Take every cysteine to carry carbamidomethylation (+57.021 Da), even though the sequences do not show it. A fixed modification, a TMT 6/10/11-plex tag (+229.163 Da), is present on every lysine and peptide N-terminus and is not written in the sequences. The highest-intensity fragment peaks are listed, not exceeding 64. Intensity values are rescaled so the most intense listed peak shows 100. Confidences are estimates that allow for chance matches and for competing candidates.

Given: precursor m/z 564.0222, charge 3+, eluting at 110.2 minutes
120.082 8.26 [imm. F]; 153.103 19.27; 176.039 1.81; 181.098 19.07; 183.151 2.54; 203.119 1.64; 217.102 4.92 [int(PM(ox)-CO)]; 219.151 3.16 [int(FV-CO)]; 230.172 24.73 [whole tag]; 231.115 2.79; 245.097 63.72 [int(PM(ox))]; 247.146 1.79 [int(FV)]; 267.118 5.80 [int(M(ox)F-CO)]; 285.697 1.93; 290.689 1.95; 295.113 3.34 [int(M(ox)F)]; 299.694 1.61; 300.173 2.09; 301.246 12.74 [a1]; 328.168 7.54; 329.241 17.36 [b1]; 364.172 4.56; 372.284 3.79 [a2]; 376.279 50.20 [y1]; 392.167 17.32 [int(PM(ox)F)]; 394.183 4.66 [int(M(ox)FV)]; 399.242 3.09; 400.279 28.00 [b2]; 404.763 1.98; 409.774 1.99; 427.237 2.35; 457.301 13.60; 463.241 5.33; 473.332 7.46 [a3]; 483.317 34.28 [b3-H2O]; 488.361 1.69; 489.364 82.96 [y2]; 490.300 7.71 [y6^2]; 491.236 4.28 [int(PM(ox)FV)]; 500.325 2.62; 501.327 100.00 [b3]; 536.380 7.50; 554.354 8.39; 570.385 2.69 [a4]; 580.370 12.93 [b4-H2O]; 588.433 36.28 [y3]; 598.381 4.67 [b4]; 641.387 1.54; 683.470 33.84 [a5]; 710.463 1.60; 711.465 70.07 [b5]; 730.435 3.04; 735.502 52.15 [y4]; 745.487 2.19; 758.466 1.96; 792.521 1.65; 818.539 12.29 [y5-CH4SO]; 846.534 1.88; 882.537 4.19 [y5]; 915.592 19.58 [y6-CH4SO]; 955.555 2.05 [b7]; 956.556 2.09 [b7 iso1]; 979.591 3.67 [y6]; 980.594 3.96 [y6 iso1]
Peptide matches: {"VATPIPM(ox)FVLK": "confident, 99%"}
Mods: oxidation on M7
Formula: C75[13C]8H138N14[15N]2O18S
Calculated monoisotopic mass: 1689.0305 Da
Mass error: +8.4 ppm
Share of listed intensity explained: 85%
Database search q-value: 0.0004
Protein match: Type IV pilus assembly PilZ (Dhaf_4131, B8FTP8)
Location: 79-89
Species: Desulfitobacterium hafniense
Neutral mass: 1689.045 Da
Order not shown by the fragments: none

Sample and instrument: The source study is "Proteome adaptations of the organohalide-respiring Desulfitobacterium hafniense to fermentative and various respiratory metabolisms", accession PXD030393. The sample was prepared from Desulfitobacterium hafniense DCB-2. Desulfitobacterium hafniense strain DCB-2 was grown in six conditions (pyruvate fermentation and five respiratory combinations of electron donors: pyruvate, lactate, H2; and acceptors: fumarate, the organohalide 3-chloro-4-hydroxyphenylacetate) to identify proteins linked to each energy metabolism. Triplicate cultures (18 samples) were split over two TMT10plex sets with a pooled bridge channel, each set fractionated into 12 OFF-Gel fractions. Recorded for this sample: strain: DCB-2; material: cells; extract: OFF-Gel peptide fraction; fraction: 12. Proteins were cut into peptides with trypsin. MS2 spectra: HCD, acquired on Orbitrap Fusion Lumos.